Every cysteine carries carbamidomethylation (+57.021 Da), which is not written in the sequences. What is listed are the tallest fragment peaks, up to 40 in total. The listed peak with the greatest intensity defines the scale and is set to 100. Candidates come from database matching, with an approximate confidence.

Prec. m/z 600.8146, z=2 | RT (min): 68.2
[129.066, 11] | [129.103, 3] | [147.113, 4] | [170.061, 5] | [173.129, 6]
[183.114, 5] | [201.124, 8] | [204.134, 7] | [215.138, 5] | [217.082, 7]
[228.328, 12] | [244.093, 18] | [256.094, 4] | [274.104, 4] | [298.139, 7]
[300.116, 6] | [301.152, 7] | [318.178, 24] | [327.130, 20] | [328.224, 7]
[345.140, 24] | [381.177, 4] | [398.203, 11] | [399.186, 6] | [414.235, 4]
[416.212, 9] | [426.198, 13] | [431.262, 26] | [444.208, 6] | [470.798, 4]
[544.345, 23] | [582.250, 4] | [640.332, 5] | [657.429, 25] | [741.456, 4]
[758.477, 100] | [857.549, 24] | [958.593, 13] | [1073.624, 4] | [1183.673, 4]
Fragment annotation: b2 = 244.093
Sequences that fit:
1. NEVDVILQDR: 0.60
Precursor neutral mass: 1199.615 Da
Probable second peptide in the scan: AGDTVTLIINGK (2+), giving b2 = 129.066 | y1 = 147.113 | y2 = 204.134 | y3 = 318.178 | b4 = 345.140 | y4 = 431.262 | b5 = 444.208 | y5 = 544.345 | y6 = 657.429 | y7 = 758.477 | y8 = 857.549 | y9 = 958.593 | y10 = 1073.624

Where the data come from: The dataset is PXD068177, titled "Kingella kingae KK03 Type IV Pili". The sample is from Kingella kingae PYKK081. Pili sheared from plate-grown bacteria, ultracentrifuged and ammonium sulfate precipitated; PreOmics iST in-solution LysC/trypsin digestion; nano UPLC on Orbitrap Exploris 480, data-dependent acquisition; MaxQuant search. Experimental condition: strain: KK03; genotype: wild type; material: purified type IV pili; medium: chocolate agar. Proteolysis: trypsin. Source instrument: Orbitrap Exploris 480.